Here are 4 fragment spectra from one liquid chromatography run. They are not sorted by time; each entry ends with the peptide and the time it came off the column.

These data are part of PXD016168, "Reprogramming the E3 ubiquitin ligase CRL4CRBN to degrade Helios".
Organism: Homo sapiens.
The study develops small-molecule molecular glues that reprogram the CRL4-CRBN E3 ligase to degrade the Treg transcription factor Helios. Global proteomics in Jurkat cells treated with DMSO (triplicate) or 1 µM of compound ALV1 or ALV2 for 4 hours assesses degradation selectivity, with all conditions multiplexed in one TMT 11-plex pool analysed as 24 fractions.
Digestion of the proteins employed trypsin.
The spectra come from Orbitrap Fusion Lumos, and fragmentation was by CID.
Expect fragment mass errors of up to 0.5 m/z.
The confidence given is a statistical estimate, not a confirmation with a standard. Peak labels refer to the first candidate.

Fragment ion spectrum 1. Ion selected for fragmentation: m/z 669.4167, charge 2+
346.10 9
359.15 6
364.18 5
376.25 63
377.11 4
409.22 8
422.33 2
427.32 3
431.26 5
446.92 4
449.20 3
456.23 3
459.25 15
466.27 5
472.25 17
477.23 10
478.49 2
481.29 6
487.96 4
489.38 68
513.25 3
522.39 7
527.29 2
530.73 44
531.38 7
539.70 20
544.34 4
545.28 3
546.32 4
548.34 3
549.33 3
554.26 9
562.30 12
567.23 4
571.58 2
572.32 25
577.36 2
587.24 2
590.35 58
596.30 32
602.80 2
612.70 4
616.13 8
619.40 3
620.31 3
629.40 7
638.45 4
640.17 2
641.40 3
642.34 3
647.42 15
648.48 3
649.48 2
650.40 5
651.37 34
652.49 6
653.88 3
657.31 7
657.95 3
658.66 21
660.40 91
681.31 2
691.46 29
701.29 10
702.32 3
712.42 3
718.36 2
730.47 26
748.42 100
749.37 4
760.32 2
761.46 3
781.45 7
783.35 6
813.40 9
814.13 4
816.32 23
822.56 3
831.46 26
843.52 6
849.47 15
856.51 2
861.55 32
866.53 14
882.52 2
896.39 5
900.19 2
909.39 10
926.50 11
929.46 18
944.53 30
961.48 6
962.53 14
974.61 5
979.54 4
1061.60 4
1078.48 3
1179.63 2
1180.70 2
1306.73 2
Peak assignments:
- 346.10: b3-H2O
- 364.18: b3
- 376.25: y1
- 377.11: y1 isotope
- 449.20: a4
- 459.25: b4-H2O
- 472.25: y2-NH3
- 477.23: b4
- 489.38: y2
- 572.32: b5-H2O
- 590.35: y3 or b5
- 619.40: a6
- 629.40: b6-H2O
- 647.42: b6
- 648.48: b6 isotope
- 660.40: precursor-H2O++
- 691.46: y4
- 730.47: y5-H2O or b7-H2O
- 748.42: y5 or b7
- 831.46: b8-H2O
- 843.52: y6-H2O
- 849.47: b8
- 861.55: y6
- 944.53: b9-H2O
- 962.53: b9
- 974.61: y7
- 1061.60: y8
Peptide call: LYSILGTTLK[+229.1629] (confident, 99%)
tR = 130.0 min

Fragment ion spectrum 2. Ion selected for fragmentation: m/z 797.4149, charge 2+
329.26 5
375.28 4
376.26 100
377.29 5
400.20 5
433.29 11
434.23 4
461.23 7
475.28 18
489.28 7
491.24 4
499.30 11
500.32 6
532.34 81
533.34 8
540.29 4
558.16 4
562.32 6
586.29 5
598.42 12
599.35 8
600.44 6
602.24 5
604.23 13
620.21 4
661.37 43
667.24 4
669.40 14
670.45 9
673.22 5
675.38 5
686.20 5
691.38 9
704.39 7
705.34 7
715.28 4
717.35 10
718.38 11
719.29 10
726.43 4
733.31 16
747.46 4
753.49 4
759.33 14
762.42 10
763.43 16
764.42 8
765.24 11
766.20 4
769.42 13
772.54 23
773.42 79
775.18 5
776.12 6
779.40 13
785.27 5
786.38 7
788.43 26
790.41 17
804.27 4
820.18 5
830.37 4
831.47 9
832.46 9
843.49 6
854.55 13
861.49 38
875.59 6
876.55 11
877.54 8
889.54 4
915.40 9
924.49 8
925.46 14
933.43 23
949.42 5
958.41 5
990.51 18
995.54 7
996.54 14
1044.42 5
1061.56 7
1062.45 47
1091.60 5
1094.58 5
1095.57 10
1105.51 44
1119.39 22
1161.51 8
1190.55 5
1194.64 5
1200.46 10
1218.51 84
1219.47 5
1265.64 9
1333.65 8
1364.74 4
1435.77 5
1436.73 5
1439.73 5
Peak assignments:
- 376.26: y1
- 377.29: y1 isotope
- 461.23: a4
- 475.28: y2
- 489.28: b4
- 532.34: y3
- 533.34: y3 isotope
- 586.29: b5-H2O
- 604.23: b5
- 661.37: y4
- 705.34: a6
- 715.28: b6-H2O
- 733.31: b6
- 773.42: y5-NH3
- 786.38: b7-H2O
- 788.43: precursor-H2O++
- 790.41: y5
- 804.27: b7
- 843.49: y6-H2O
- 861.49: y6
- 915.40: b8-H2O
- 933.43: b8
- 990.51: y7
- 1044.42: b9-H2O
- 1062.45: b9
- 1105.51: y8
- 1119.39: b10
- 1190.55: a11
- 1200.46: b11-H2O
- 1218.51: y9 or b11
- 1333.65: y10
Peptide call: IFDIDEAEEGVK[+229.1629] (confident, 99%)
tR = 93.8 min

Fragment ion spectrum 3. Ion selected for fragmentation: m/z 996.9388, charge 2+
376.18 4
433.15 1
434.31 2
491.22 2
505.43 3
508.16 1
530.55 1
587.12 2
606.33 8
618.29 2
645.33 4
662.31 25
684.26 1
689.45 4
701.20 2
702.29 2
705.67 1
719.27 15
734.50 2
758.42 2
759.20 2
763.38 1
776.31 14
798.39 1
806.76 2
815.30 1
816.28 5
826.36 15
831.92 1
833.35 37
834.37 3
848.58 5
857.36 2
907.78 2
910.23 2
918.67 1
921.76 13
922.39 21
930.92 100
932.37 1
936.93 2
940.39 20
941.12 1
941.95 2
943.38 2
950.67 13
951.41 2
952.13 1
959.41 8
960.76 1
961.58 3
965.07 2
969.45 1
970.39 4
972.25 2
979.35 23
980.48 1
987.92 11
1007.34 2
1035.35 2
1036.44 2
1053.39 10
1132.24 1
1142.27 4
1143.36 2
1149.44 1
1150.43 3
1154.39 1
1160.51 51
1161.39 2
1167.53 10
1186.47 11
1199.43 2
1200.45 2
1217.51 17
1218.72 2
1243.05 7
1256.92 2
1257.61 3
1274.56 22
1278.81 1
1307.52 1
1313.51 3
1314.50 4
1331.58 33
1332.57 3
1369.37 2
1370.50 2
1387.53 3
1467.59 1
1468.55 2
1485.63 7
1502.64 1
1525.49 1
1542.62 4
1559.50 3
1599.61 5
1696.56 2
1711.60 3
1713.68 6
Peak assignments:
- 376.18: y4-H2O
- 606.33: b4
- 662.31: y8
- 702.29: y9-NH3
- 719.27: y9
- 776.31: y10
- 816.28: y11-NH3
- 826.36: b6
- 833.35: y11
- 834.37: y11 isotope
- 922.39: b7-H2O
- 940.39: b7
- 979.35: b8-H2O or y12-NH3
- 987.92: precursor-H2O++
- 1053.39: y13
- 1150.43: y14-NH3
- 1160.51: b9
- 1161.39: b9 isotope
- 1167.53: y14
- 1200.45: b10-NH3
- 1217.51: b10
- 1257.61: b11-NH3
- 1274.56: b11
- 1314.50: b12-NH3
- 1331.58: b12
- 1332.57: b12 isotope
- 1370.50: y16-NH3
- 1387.53: y16
- 1485.63: b14
- 1542.62: b15
- 1559.50: y18
- 1599.61: b16
- 1713.68: b17
Peptide call: [+229.1629]-GFGDGYNGYGGGPGGGNFGG (confident, 99%)
tR = 101.4 min

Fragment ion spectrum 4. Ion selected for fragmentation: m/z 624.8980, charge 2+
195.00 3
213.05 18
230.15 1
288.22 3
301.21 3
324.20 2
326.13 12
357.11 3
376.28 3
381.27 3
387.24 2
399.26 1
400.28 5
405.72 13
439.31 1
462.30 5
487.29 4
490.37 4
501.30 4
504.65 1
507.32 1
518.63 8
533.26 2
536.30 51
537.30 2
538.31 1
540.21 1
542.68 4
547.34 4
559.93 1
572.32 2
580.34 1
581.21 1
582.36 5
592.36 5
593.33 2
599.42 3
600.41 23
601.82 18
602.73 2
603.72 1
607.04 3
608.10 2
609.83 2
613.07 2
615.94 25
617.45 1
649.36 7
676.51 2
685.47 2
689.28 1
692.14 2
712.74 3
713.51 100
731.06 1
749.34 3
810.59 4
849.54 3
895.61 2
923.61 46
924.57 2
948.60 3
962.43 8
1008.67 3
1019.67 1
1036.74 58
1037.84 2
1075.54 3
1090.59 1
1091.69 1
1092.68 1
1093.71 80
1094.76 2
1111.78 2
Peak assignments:
- 195.00: y2-H2O
- 213.05: y2
- 301.21: b1
- 326.13: y3
- 400.28: b2
- 487.29: b3
- 536.30: y5
- 537.30: y5 isotope
- 582.36: b4-H2O
- 600.41: b4
- 615.94: precursor-H2O++
- 649.36: y6
- 685.47: a5
- 713.51: b5
- 810.59: b6
- 849.54: y8
- 895.61: a7
- 923.61: b7
- 924.57: b7 isotope
- 948.60: y9
- 1008.67: a8
- 1036.74: b8
- 1037.84: b8 isotope
- 1093.71: b9
- 1094.76: b9 isotope
Peptide call: [+229.1629]-AVSILPLLGH (confident, 99%)
tR = 175.7 min